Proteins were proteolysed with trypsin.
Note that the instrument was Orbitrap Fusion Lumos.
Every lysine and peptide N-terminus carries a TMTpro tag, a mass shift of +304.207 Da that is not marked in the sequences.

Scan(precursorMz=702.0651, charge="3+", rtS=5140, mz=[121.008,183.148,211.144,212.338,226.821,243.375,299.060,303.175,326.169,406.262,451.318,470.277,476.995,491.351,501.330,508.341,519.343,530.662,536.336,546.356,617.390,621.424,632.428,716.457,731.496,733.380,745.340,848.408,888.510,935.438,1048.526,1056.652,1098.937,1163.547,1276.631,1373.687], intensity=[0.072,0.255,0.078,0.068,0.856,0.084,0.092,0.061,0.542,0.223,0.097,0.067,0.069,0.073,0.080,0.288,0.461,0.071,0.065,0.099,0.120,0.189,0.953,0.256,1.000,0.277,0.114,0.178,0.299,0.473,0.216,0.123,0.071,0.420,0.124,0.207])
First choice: TILVPIDISDSELTQR [99%]
PTMs: only the fixed ones
Calculated monoisotopic mass: 2103.1748 Da
Precursor error: -0.6 ppm
Explained intensity: 66%
Bonds covered: 11 of 15
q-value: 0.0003
Order not fixed by the main ion series: S11-T14, Q15-R16
Identified fragments:
ion	m/z
PI-CO internal	183.148
PI internal	211.144
y2	303.175
PID internal	326.169
b1	406.262
a2	491.351
b2-H2O	501.330
b2	519.343
b3	632.428
b4	731.496
y6	733.380
y7	848.408
y8	935.438
y9	1048.526
b7	1056.652
y10	1163.547
y11	1276.631
y12	1373.687